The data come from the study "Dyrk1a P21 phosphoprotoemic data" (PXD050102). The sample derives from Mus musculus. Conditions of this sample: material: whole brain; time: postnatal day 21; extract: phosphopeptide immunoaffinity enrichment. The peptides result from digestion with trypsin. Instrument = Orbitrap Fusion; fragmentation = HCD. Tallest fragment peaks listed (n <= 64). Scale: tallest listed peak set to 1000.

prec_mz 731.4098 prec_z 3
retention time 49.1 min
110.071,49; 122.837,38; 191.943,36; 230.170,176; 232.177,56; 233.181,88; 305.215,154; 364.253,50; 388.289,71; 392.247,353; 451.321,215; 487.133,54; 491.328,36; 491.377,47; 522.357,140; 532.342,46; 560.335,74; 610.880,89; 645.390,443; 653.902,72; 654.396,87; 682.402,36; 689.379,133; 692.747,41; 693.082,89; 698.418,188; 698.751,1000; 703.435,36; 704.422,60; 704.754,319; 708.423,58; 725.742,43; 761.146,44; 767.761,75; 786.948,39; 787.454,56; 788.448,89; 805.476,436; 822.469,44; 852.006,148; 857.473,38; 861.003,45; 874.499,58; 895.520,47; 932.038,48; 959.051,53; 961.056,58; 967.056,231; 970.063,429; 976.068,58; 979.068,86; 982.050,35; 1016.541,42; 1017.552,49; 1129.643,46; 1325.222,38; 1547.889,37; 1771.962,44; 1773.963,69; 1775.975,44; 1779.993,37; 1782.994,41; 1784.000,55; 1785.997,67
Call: [TMTpro]-SPAEVK[TMTpro]S[Phospho]PGEAK[TMTpro] (confidence 0.99)
Elemental formula: C75[13C]21H162N17[15N]6O31P; Explained intensity: 53%; Bond coverage: 9 of 11; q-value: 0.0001; From protein: Neurofilament heavy polypeptide (Nefh, P19246); Precursor neutral mass: 2191.208 Da; Residues the ladder does not order: P2-A3, G9-E10
Marked peaks:
110.071,49 = unknown; 122.837,38 = unknown; 191.943,36 = unknown; 230.170,176 = unknown; 232.177,56 = unknown; 233.181,88 = unknown; 305.215,154 = intact tag; 364.253,50 = a1; 388.289,71 = unknown; 392.247,353 = b1; 451.321,215 = y1; 487.133,54 = unknown; 491.328,36 = unknown; 491.377,47 = unknown; 522.357,140 = y2; 532.342,46 = a3; 560.335,74 = b3; 610.880,89 = b6^2; 645.390,443 = b7-H3PO4^2; 653.902,72 = y7-H3PO4^2; 654.396,87 = unknown; 682.402,36 = unknown; 689.379,133 = b4; 692.747,41 = unknown; 693.082,89 = unknown; 698.418,188 = unknown; 698.751,1000 = p-H3PO4^3; 703.435,36 = y8-H3PO4^2; 704.422,60 = unknown; 704.754,319 = unknown; 708.423,58 = y4; 725.742,43 = p-NH3^3; 761.146,44 = unknown; 767.761,75 = unknown; 786.948,39 = b10-H3PO4^2; 787.454,56 = b10-H3PO4^2+i; 788.448,89 = b5; 805.476,436 = y5; 822.469,44 = b11-H3PO4^2; 852.006,148 = y11-H3PO4^2; 857.473,38 = unknown; 861.003,45 = unknown; 874.499,58 = y6-H3PO4; 895.520,47 = unknown; 932.038,48 = unknown; 959.051,53 = unknown; 961.056,58 = unknown; 967.056,231 = unknown; 970.063,429 = unknown; 976.068,58 = unknown; 979.068,86 = unknown; 982.050,35 = unknown; 1016.541,42 = unknown; 1017.552,49 = unknown; 1129.643,46 = unknown; 1325.222,38 = unknown; 1547.889,37 = unknown; 1771.962,44 = unknown; 1773.963,69 = unknown; 1775.975,44 = unknown; 1779.993,37 = unknown; 1782.994,41 = unknown; 1784.000,55 = unknown; 1785.997,67 = unknown